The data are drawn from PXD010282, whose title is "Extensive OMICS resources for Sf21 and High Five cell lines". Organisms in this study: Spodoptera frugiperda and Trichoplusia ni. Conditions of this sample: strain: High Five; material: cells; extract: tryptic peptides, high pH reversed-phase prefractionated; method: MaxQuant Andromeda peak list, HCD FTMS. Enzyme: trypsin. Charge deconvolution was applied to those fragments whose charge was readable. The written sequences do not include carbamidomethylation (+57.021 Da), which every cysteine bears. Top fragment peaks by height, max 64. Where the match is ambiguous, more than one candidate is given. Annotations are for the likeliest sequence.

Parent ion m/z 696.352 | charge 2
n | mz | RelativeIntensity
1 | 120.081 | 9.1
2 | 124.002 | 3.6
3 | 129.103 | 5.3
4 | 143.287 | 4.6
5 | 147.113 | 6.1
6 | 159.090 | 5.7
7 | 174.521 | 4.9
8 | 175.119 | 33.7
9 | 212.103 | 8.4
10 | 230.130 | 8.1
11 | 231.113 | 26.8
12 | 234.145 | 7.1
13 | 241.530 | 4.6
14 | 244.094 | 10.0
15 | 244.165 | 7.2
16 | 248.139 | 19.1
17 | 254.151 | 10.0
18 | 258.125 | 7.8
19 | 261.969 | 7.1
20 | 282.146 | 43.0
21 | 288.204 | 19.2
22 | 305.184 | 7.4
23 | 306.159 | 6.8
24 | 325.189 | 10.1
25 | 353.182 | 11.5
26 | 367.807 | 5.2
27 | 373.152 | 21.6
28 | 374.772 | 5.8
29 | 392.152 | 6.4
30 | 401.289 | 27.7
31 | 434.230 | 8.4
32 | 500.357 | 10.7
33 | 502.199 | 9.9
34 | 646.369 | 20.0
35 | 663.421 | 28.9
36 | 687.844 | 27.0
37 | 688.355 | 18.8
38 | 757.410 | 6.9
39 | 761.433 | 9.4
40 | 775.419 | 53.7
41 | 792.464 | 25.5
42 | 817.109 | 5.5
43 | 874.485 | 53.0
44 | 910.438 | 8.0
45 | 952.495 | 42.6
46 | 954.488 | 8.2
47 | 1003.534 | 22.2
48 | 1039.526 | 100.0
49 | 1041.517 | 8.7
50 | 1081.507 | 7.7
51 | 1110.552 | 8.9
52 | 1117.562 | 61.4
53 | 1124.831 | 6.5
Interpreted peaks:
175.119,y(1)
288.204,y(2)
401.289,y(3)
500.357,y(4)
663.421,y(5)
792.464,y(6)
952.495,y(7)
1039.526,y(8)
282.146,b(3)
353.182,b(4)
254.151,a(3)
325.189,a(4)
687.844,p-NH3^2
What it could be:
- [Gln->pyro-Glu]-QVAASCEYVLLR (prob. 99%)
Mods: cyclisation to pyroglutamate on the N-terminus
Calculated mass: 1390.6915 Da
Matched intensity: 43%
Backbone bonds with an ion: 9 of 11
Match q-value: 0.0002
Source protein: Fatty acid synthase (LOC113498344, A0A7E5W0P0)
Observed mass: 1390.689 Da
Order not fixed by the main ion series: Q1-A3